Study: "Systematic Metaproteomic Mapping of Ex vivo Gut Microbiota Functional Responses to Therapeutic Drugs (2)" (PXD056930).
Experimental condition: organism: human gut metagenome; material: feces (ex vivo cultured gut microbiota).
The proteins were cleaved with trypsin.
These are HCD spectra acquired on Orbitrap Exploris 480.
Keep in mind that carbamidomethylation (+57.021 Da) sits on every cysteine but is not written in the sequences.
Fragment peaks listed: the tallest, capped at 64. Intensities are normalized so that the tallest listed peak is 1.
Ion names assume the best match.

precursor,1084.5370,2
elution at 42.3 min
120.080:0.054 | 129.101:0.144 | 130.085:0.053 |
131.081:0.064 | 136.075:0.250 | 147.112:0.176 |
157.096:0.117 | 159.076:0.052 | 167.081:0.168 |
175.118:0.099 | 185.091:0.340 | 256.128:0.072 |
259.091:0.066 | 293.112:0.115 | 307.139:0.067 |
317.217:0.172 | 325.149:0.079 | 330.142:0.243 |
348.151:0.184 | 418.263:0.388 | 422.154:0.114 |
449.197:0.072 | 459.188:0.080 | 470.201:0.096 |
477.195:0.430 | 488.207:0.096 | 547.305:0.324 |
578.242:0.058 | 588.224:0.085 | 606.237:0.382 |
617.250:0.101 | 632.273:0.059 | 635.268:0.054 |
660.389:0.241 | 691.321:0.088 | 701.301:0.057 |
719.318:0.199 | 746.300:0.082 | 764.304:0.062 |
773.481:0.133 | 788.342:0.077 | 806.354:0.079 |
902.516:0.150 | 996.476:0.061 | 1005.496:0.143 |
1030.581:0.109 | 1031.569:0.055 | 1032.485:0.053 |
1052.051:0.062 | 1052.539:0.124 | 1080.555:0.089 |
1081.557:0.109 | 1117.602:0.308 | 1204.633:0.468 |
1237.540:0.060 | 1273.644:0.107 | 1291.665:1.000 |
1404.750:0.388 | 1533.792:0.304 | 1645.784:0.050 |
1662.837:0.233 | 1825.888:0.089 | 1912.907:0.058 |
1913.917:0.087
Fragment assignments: -
Possible identities: unknown